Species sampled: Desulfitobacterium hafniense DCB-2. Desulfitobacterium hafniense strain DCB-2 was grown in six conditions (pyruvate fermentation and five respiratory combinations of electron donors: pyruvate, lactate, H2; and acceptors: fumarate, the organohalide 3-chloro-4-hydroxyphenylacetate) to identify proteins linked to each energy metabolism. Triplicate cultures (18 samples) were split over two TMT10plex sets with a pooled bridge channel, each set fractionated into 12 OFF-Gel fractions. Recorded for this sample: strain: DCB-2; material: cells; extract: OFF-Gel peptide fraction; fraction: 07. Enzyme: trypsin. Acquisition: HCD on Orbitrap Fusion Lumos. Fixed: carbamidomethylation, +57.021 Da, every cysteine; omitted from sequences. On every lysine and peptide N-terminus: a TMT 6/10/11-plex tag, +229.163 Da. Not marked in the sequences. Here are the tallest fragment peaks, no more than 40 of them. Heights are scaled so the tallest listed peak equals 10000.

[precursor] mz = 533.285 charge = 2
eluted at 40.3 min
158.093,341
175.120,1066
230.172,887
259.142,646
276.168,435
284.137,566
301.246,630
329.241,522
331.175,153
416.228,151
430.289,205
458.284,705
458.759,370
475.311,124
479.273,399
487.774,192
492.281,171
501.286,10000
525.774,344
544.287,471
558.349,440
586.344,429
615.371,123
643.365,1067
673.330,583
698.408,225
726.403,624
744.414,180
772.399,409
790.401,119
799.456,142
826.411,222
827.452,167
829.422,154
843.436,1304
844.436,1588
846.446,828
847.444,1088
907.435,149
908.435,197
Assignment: VEQGM[Oxidation]TR
Reliability: 99%
Chemical formula: C40[13C]4H77N12[15N]O15S; Bonds covered: 6 of 6; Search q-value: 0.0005; Order not shown by the fragments: none
What each peak is:
501.286	prec-CH4SO(2+)
643.365	b4
175.120	y1
230.172	intact tag
458.284	b2
259.142	y2-NH3
301.246	a1
726.403	b5-CH4SO
673.330	y6-CH4SO
329.241	b1
544.287	y5-CH4SO
558.349	a3
276.168	y2
586.344	b3
158.093	y1-NH3
430.289	a2
827.452	b6-CH4SO
416.228	y4-CH4SO
615.371	a4
790.401	b5